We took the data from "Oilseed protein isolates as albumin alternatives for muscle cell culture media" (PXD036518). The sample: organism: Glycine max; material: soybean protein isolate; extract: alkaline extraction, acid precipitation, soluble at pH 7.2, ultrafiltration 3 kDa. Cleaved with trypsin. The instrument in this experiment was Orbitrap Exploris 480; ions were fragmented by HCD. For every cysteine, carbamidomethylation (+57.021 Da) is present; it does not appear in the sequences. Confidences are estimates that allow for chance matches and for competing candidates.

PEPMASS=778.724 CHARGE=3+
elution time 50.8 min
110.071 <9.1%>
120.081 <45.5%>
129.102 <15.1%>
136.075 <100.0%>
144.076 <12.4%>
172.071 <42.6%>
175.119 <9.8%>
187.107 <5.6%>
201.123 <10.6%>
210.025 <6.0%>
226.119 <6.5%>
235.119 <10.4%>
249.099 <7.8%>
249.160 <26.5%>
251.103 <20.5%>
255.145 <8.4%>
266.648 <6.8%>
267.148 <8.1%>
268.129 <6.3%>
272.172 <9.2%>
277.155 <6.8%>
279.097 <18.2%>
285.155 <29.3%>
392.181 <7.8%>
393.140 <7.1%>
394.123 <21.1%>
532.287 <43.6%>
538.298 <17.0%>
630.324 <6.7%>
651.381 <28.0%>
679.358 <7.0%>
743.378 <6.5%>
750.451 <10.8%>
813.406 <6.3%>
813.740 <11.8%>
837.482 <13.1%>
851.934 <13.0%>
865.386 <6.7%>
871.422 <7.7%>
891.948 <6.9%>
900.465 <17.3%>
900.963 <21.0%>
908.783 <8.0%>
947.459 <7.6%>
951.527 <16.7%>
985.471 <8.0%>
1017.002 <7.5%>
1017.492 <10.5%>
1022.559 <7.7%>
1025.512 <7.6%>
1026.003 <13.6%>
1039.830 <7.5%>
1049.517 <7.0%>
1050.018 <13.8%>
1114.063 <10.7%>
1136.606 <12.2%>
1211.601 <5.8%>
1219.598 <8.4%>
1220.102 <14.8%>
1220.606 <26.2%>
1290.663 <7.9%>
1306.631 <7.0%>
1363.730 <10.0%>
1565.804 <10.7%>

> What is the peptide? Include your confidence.
NGIYSPHW[Oxidation]NLNANSVIYVTR (confidence 85%)

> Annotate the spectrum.
110.071 (imm(H)), 136.075 (imm(Y)), 144.076 (a2), 172.071 (b2), 175.119 (y1), 187.107 (internal SV), 201.123 (internal VT), 235.119 (internal PH), 249.160 (internal IY-CO), 251.103 (internal YS), 267.148 (b3-H2O), 268.129 (b3-NH3), 277.155 (internal IY), 285.155 (b3), 538.298 (y4), 651.381 (y5), 750.451 (y6), 837.482 (y7), 851.934 (y14++), 891.948 (y15-NH3++), 900.465 (y15++), 900.963 (y15++ isotope), 951.527 (y8), 1017.002 (y17-NH3++), 1022.559 (y9), 1025.512 (y17++), 1136.606 (y10), 1363.730 (y12), 1565.804 (y13)

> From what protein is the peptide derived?
Glycinin G4 (GY4, P02858, Glycine max), residues 435 to 454; the same sequence is also encoded elsewhere (other genes: 2).

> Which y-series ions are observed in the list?
y1, y4, y5, y6, y7, y8, y9, y10, y12, y13, y14, y15 and y17.

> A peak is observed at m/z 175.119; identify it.
The peak at m/z 175.119 comes from y1, that is, the last residue (R), charge 1+.

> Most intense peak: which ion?
m/z 136.075 corresponds to imm(Y), i.e. the immonium ion of tyrosine.